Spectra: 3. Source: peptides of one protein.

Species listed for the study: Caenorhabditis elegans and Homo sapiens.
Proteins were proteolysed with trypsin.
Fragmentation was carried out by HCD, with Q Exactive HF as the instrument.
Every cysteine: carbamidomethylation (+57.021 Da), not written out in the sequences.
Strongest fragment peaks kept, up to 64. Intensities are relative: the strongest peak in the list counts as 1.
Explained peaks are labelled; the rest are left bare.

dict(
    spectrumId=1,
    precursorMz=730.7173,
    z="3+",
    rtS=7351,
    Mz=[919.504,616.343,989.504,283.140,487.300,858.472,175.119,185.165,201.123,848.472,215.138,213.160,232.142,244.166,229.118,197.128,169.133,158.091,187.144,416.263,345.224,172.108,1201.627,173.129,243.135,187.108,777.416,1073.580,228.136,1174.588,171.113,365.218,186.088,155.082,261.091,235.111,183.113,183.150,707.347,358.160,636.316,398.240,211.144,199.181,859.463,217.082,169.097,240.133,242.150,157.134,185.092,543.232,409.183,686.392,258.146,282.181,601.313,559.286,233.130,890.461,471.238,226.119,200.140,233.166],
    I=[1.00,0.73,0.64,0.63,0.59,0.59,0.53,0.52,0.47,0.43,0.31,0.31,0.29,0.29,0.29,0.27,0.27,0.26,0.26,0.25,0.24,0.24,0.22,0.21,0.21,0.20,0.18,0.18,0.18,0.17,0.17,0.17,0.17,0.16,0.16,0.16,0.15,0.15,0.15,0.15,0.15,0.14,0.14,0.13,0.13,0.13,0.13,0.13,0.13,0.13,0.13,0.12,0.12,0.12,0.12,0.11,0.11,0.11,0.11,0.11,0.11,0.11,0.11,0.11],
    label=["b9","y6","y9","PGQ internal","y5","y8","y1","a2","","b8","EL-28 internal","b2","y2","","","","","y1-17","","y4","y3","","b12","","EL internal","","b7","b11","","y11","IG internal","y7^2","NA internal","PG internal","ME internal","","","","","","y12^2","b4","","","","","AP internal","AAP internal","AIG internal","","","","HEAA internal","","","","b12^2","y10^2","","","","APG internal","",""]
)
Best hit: LVNAIHEAAPGQMELEAAIGR - confident

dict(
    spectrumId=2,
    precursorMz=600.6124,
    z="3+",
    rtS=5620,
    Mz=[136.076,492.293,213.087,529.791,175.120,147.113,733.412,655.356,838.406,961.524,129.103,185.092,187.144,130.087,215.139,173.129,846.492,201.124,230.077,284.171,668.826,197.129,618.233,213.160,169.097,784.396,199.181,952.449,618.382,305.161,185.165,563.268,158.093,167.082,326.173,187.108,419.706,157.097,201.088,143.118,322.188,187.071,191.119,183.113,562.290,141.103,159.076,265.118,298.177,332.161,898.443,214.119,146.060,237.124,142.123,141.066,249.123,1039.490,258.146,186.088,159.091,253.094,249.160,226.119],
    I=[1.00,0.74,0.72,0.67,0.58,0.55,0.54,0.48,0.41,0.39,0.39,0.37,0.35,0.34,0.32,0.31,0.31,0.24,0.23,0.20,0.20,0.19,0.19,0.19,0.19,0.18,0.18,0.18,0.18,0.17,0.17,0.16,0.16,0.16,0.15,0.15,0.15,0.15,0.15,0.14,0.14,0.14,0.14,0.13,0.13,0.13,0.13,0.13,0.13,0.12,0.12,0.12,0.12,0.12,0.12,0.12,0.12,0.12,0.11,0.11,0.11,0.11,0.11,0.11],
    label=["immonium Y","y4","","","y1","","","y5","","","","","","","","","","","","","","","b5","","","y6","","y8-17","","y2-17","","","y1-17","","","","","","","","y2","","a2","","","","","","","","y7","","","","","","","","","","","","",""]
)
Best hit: FAM(+15.99)HDVNANEYGIFR - confident

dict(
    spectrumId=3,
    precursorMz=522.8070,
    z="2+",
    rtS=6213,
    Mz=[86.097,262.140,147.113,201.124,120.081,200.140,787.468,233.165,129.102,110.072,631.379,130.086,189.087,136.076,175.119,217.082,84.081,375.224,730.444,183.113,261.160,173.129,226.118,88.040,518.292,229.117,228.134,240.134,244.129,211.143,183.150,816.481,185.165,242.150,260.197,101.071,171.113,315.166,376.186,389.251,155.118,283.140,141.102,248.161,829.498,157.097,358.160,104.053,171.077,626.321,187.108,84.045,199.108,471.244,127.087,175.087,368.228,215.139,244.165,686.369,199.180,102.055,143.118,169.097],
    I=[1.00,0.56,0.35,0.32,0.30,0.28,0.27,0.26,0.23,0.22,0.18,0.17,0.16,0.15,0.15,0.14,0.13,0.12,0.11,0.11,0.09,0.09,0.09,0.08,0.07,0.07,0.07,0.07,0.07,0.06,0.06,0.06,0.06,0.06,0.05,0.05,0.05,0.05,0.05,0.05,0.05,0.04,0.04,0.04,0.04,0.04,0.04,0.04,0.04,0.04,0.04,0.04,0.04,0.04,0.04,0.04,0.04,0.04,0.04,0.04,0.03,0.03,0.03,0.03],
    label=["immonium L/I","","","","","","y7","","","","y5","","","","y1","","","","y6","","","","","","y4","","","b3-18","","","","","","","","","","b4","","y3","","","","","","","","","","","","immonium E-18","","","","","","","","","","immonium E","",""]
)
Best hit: GSIGVLETLR - confident

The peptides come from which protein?
FERM domain-containing protein (tln-1, G5EGK1, Caenorhabditis elegans).